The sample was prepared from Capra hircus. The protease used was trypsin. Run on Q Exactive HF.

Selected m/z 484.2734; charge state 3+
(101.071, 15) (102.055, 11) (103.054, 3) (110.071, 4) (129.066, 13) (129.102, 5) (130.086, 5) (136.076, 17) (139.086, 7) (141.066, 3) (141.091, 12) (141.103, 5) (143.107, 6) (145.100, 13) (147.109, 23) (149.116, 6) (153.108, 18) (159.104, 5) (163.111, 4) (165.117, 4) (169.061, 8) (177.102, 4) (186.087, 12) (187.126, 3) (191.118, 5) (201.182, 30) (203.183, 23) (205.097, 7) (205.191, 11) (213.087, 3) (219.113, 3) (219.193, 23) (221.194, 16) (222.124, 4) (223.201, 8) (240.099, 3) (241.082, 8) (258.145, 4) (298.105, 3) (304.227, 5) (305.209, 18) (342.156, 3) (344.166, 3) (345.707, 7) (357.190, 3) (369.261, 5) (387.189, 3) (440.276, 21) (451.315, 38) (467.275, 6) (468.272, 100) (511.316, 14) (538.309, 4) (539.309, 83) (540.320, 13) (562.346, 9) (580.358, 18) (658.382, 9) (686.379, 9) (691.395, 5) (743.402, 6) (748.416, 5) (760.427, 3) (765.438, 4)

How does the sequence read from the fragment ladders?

The precursor ion (m/z 484.2734, charge 3+) has a neutral mass of 1449.798 Da.

y ladder, read from the C-terminal end, beginning with water plus a proton (19.018):
y1 451.315: +432.297 = K(+304.21)
y2 580.358: +129.043 = E
y4 765.438: +185.080 = a gap that may be A + N, or G + Q (this step gives no order)
Going from the last y ion to the whole peptide (MH+): 685.37 = a gap of unknown composition

b series from the N-terminal end, starting value H+ (1.007):
b1 468.272: +467.265 = Y with the terminal +304.21
b2 539.309: +71.037 = A
b3 686.379: +147.070 = F
b4 743.402: +57.023 = G
From the end of the b ladder to the whole peptide (MH+, less water): 689.39 = a gap of unknown composition

Joining the ladders at b 743.402 and y 580.358: 128.05 = Q

The match is the peptide [iTRAQ8plex]-YAFGQEK[iTRAQ8plex]. Its calculated mass is 1449.808 Da.

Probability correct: 99%
Assigned peaks:
mz,ion
451.315,y(1)+
580.358,y(2)+
765.438,y(4)+
468.272,b(1)+
539.309,b(2)+
686.379,b(3)+
743.402,b(4)+
562.346,y(2)-H2O+
691.395,y(3)-NH3+
345.707,y(3)-H2O++
748.416,y(4)-NH3+
440.276,a(1)+
511.316,a(2)+
658.382,a(3)+
177.102,int(FG-CO)
186.087,int(GQ)
191.118,int(AF-CO)
205.097,int(FG)
219.113,int(AF)
101.071,Imm-Q
102.055,Imm-E
136.076,Imm-Y
305.209,whole tag